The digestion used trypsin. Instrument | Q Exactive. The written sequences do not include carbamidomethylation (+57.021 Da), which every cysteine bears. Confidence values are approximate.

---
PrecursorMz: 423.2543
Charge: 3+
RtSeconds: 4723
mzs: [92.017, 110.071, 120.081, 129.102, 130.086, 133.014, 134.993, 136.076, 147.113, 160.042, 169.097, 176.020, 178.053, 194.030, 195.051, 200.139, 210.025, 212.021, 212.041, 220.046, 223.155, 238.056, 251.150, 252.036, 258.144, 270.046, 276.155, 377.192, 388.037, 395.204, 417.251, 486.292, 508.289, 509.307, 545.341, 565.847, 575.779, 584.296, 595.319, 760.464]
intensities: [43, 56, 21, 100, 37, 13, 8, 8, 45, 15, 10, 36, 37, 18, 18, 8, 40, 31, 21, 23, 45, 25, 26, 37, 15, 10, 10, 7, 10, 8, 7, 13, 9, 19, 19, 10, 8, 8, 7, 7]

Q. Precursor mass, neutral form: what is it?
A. (m/z − 1.00728) × 3 = 1266.741 Da.

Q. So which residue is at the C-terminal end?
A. Lysine (K)

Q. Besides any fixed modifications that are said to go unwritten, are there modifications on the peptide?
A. None.

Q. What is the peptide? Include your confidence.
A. HIGSLSKAQAKK, probability 99%

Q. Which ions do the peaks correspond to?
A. y(1)-H2O (129.102); immonium H (110.071); y(1) (147.113); a(2) (223.155); y(1)-NH3 (130.086); b(2) (251.150); y(5) (545.341); y(10) 2+ (509.307); internal IGS (258.144); y(11) 2+ (565.847); b(5) (508.289); b(4) (395.204); precursor-H2O 3+ (417.251); b(4)-H2O (377.192); b(6) (595.319); y(7) (760.464)

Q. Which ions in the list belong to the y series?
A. y1, y5, y7, y10 and y11.

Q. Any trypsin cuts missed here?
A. 2, after K7 and K11.

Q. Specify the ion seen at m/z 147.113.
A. m/z 147.113 is y(1): the last residue (K), charge 1+.

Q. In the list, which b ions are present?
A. b2, b4, b5 and b6.